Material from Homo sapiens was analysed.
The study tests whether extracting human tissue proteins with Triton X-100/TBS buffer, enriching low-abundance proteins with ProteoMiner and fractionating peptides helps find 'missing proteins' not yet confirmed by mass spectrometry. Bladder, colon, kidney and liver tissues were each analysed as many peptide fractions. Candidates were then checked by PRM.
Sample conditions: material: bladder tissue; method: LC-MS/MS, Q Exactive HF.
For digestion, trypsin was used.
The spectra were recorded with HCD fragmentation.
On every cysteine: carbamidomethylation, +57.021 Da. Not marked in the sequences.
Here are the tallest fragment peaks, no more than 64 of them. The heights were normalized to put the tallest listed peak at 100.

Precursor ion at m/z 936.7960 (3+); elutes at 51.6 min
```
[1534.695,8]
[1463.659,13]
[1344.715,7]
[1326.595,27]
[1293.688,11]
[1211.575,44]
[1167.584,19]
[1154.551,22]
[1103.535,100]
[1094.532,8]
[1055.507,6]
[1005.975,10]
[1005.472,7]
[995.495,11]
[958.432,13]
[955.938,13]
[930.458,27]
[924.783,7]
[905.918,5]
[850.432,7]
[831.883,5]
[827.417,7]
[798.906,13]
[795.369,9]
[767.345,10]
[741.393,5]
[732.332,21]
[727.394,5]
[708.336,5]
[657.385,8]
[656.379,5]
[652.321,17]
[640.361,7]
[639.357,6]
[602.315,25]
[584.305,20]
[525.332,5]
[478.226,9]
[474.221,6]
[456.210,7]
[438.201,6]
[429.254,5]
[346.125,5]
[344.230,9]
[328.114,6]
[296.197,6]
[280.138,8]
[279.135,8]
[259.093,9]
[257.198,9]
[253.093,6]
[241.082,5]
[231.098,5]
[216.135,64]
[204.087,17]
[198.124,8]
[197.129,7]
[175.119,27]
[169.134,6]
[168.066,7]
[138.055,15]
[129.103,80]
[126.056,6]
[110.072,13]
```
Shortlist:
1) EESKKPVVTFQAHDGPVYSMVSTDR isolated at M+1 (0.90)
Modifications: none | Formula: C122H191N33O41S | Explained intensity: 72% | Cleavages seen: 17 of 24 | Protein match: THO complex subunit 6 (THOC6, Q86W42) | Position in protein: 63-87 | Taxon: Homo sapiens
Assigned peaks:
y20 2+ 1103.535
int. SK 216.135
y11 1211.575
p-H2O 3+ 930.458
y12 1326.595
y1 175.119
b5 602.315
y10 1154.551
y13 2+ 732.332
b5-H2O 584.305
y21 2+ 1167.584
b14 2+ 798.906
H immonium 110.072
y8 958.432
y13 1463.659
y17 2+ 955.938
y18 2+ 13C 1005.975
y7 795.369
int. SKK 344.230
b2 259.093
y4 478.226
int. KK 257.198
y20-H2O 2+ 1094.532
y14 1534.695
int. SK-H2O 198.124
y18 2+ 1005.472
b15 2+ 827.417
b12 1344.715
int. PV 197.129
b4-H2O 456.210
y23 3+ 850.432
b3-H2O 328.114
b4 474.221
int. PVV 296.197
int. PV-CO 169.134
int. HD 253.093
b3 346.125
a2 231.098
b13 2+ 741.393
b2-H2O 241.082
y6 708.336
y15 2+ 831.883